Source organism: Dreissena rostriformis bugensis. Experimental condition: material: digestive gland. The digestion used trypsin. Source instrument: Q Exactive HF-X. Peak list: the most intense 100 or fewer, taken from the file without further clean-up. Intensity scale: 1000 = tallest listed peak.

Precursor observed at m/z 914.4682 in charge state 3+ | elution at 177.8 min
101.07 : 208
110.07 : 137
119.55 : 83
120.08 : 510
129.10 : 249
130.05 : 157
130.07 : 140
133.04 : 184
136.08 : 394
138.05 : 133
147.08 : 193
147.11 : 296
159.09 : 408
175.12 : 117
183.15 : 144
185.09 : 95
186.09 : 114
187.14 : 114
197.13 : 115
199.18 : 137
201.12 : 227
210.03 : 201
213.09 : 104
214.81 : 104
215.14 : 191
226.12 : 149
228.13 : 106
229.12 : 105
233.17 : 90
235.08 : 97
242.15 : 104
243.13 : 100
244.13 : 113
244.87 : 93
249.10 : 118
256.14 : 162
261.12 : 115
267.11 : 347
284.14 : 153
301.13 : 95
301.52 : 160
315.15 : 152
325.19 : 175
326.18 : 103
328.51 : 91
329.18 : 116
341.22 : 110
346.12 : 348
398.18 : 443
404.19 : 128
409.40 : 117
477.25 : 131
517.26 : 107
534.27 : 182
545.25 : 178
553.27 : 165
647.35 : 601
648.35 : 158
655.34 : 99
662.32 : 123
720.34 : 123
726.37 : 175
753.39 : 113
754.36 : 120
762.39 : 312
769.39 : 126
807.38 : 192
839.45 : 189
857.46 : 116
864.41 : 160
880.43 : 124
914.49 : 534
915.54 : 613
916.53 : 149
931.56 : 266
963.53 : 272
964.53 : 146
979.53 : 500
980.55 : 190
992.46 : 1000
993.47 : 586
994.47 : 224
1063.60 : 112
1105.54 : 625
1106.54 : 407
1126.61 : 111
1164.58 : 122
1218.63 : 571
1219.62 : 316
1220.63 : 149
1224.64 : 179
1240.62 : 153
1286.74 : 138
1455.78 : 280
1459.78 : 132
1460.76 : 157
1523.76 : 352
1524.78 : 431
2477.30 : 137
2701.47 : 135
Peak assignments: none
Peptide candidates: not identified